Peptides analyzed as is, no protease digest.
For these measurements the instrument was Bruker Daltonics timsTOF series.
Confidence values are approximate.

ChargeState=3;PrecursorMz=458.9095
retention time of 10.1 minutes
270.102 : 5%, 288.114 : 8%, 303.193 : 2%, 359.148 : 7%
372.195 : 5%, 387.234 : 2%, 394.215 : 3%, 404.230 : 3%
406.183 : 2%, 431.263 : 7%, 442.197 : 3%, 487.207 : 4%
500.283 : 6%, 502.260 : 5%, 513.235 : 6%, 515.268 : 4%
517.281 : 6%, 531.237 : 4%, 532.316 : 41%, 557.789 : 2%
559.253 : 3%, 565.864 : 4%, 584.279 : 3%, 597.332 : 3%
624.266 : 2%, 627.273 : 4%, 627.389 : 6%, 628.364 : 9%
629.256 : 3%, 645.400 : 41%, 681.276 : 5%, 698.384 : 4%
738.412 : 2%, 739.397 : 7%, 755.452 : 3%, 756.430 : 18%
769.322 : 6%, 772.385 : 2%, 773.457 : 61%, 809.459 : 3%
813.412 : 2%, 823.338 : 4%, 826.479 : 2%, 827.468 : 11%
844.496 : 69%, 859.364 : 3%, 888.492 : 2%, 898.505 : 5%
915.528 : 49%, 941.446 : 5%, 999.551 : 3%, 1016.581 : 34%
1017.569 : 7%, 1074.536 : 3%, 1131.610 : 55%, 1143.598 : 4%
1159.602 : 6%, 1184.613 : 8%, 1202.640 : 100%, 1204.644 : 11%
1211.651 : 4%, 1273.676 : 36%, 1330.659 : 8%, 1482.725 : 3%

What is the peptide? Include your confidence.
TAADTAAQITQRK
Confidence in the match: 0.99

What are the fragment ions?
  270.102 ADT-H2O internal
  288.114 ADT internal
  359.148 b4
  387.234 y6++
  431.263 y3
  442.197 b5-H2O
  500.283 y9-NH3++
  513.235 b6-H2O
  531.237 b6
  532.316 y4
  557.789 y10-NH3++
  627.389 y5-H2O
  628.364 y5-NH3
  645.400 y5
  755.452 y6-H2O
  756.430 y6-NH3
  773.457 y6
  826.479 y7-H2O
  827.468 y7-NH3
  844.496 y7
  898.505 y8-NH3
  915.528 y8
  999.551 y9-NH3
  1016.581 y9
  1017.569 y9 isotope
  1131.610 y10
  1184.613 y11-H2O
  1202.640 y11
  1273.676 y12

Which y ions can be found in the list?
y3, y4, y5, y6, y7, y8, y9, y10, y11 and y12.

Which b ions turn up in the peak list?
b4 and b6.